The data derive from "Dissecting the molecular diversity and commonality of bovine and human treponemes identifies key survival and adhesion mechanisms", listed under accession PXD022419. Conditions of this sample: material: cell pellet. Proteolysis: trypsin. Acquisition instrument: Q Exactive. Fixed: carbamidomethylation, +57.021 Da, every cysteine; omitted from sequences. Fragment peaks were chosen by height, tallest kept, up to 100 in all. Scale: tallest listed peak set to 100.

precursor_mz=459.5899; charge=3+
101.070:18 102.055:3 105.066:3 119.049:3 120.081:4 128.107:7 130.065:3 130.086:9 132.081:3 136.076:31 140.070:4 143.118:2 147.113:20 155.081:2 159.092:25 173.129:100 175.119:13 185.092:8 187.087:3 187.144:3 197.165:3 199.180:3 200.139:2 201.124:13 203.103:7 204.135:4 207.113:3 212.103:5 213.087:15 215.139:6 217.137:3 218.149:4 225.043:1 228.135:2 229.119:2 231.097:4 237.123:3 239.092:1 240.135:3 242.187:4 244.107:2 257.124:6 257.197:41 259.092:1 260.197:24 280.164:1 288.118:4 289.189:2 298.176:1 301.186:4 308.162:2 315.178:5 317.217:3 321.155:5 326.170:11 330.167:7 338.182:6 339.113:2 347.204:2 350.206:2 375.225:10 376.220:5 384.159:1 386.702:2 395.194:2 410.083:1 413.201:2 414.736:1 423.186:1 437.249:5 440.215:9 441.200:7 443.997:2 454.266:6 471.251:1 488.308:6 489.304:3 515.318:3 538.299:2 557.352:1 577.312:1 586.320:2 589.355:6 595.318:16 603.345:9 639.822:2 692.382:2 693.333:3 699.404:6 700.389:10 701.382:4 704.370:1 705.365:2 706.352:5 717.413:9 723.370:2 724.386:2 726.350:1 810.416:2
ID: KIPDISQGTVYR, 98%
Chemical formula: C61H101N17O19
Bonds covered: 9 of 11
From protein: Transcriptional regulator, Fur family (FUT82_09400, A0A0B7GSN5)
Location: 36-47
Precursor neutral mass: 1375.748 Da
Ions assigned: 175.119 [y1], 338.182 [y2], 437.249 [y3], 538.299 [y4], 595.318 [y5], 723.370 [y6], 810.416 [y7], 242.187 [b2], 454.266 [b4], 321.155 [y2-NH3], 577.312 [y5-H2O], 705.365 [y6-H2O], 706.352 [y6-NH3], 101.070 [Imm-Q], 136.076 [Imm-Y]
Looks chimeric with: SIQTIDLK (2+), giving 147.113 [y1], 201.124 [b2], 260.197 [y2], 375.225 [y3], 488.308 [y4], 589.355 [y5], 717.413 [y6]